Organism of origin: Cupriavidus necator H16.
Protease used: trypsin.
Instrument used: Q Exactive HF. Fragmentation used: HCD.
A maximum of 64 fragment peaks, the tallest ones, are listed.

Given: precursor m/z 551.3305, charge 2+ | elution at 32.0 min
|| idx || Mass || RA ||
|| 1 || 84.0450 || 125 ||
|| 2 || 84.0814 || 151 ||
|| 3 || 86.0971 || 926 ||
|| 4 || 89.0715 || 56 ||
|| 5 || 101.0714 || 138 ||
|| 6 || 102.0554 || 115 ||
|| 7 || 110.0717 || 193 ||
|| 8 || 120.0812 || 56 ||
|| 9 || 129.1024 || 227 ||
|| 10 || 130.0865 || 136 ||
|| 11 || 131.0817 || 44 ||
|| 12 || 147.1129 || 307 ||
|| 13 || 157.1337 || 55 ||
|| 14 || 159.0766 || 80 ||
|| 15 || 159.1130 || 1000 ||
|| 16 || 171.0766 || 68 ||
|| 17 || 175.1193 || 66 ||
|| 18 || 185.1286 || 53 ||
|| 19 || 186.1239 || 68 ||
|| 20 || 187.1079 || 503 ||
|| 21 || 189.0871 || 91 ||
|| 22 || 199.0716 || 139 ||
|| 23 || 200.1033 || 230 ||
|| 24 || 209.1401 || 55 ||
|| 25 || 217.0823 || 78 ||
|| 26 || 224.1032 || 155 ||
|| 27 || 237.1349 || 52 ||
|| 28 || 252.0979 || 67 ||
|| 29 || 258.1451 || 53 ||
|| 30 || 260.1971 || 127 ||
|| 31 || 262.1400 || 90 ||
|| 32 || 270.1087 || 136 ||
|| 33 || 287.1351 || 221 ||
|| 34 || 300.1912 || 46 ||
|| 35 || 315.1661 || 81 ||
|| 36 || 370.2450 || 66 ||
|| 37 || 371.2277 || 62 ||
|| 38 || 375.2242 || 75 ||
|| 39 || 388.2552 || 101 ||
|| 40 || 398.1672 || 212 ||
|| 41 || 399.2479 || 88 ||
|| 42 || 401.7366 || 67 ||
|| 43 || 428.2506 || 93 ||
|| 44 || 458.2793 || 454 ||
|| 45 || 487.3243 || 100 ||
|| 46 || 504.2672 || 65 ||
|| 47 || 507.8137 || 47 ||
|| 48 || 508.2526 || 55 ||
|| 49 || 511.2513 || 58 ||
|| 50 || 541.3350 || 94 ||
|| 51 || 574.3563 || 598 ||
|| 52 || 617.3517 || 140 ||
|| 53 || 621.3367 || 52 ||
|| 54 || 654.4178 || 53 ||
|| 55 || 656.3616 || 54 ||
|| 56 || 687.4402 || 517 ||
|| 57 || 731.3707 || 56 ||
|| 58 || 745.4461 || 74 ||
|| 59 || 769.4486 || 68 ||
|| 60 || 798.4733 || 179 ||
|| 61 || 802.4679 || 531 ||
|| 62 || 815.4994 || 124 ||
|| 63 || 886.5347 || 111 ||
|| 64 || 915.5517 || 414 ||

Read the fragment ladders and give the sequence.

Precursor at m/z 551.3305 and 2+, hence neutral mass 1100.646 Da.

y ladder, read from the C-terminal end, beginning with water plus a proton (19.018):
y1 147.1129: +128.0951 = K
y2 262.1400: +115.0271 = D
y3 375.2242: +113.0842 = L/I
y4 504.2672: +129.0430 = E
y5 617.3517: +113.0845 = L/I
y6 745.4461: +128.0944 = K
y7 802.4679: +57.0218 = G
y8 915.5517: +113.0838 = L/I
Going from the last y ion to the whole peptide (MH+): 186.10 = a gap that fits S + V (order open)

Here is the b series, read from the N-terminus and starting from a proton (1.007):
b2 187.1079: +186.1006 = a gap that fits S + V (order open)
b3 300.1912: +113.0833 = L/I

These steps get as far as <gap 186.1006>LGKLELDK, leaving the gaps open. Each L may be isoleucine.

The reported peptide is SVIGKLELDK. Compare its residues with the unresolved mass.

- SV: calculated 186.100, observed 186.1006
The whole peptide comes to 1100.644 Da, against 1100.646 measured.

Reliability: firm
Peak labels: 159.1130 (a2), 86.0971 (imm(L/I)), 802.4679 (y7), 187.1079 (b2), 458.2793 (y8 2+), 915.5517 (y8), 147.1129 (y1), 129.1024 (y1-H2O), 84.0814 (imm(K-NH3)), 617.3517 (y5), 130.0865 (y1-NH3), 84.0450 (imm(E-H2O)), 102.0554 (imm(E)), 428.2506 (GKLE internal), 262.1400 (y2), 375.2242 (y3), 745.4461 (y6), 186.1239 (GK internal), 401.7366 (y7 2+), 504.2672 (y4), 371.2277 (KLE internal), 507.8137 (y9 2+), 300.1912 (b3)
Apparently also in the isolation window: ESAQLSVQLK [z=2] - 217.0823 (b2), 260.1971 (y2), 388.2552 (y3), 487.3243 (y4), 574.3563 (y5), 687.4402 (y6), 815.4994 (y7), 886.5347 (y8)